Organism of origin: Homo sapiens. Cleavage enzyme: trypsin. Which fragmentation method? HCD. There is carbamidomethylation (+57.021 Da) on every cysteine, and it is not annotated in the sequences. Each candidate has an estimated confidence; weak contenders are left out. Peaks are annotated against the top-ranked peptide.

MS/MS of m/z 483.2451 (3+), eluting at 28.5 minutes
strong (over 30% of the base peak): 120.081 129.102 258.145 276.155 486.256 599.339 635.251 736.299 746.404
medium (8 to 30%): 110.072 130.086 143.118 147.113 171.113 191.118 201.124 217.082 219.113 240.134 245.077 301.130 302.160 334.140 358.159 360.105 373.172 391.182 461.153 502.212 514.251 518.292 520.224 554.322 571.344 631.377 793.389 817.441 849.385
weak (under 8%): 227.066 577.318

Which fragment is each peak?
147.113 = y_1; 276.155 = y_2; 391.182 = y_3; 520.224 = y_4; 635.251 = y_5; 736.299 = y_6; 849.385 = y_7; 486.256 = b_4; 599.339 = b_5; 129.102 = y_1-H2O; 130.086 = y_1-NH3; 258.145 = y_2-H2O; 373.172 = y_3-H2O; 502.212 = y_4-H2O; 571.344 = a_5; 217.082 = internal-TD; 227.066 = internal-ED-H2O; 245.077 = internal-ED; 358.159 = internal-EDI; 360.105 = internal-DED; 461.153 = internal-TDED

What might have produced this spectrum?
IKEDILTDEDEK
Probability correct: 99%

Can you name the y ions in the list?
y1, y2, y3, y4, y5, y6 and y7.

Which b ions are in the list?
b4 and b5.

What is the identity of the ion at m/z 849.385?
Ion y_7 is the peak at m/z 849.385: the last 7 residues (LTDEDEK), charge 1+.